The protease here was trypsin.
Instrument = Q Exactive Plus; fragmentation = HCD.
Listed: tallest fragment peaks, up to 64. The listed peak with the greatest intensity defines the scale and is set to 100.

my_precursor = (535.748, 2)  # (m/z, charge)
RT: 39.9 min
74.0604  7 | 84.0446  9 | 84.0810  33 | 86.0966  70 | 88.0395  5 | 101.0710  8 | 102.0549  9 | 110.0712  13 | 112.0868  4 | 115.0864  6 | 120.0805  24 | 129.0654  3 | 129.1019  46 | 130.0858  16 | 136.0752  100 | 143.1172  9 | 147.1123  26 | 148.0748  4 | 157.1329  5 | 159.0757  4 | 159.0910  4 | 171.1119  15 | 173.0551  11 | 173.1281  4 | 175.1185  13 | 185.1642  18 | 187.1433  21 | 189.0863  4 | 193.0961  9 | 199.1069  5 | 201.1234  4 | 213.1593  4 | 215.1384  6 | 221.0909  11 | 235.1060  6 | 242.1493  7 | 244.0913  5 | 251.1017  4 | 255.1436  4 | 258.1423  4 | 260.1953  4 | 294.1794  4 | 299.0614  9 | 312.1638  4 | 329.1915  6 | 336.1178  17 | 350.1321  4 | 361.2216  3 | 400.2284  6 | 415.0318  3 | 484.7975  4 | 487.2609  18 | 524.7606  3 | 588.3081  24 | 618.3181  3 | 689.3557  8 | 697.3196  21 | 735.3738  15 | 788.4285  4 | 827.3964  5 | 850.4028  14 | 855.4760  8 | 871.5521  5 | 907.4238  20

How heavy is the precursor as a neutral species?
With 1.00728 as the proton mass, (m/z − 1.00728) × 2 = 1069.481 Da.

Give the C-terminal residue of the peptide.
R, that is, arginine.

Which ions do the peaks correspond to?
175.1185 is y1, 329.1915 is y3, 400.2284 is y4, 487.2609 is y5, 588.3081 is y6, 735.3738 is y7, 850.4028 is y8, 907.4238 is y9, 221.0909 is b2, 336.1178 is b3, 255.1436 is y2-NH3, 312.1638 is y3-NH3, 193.0961 is a2, 74.0604 is imm(T), 88.0395 is imm(D), 112.0868 is imm(R-NH3), 120.0805 is imm(F), 136.0752 is imm(Y)

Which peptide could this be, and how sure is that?
YGDFTSAGPR [almost certain, 99%]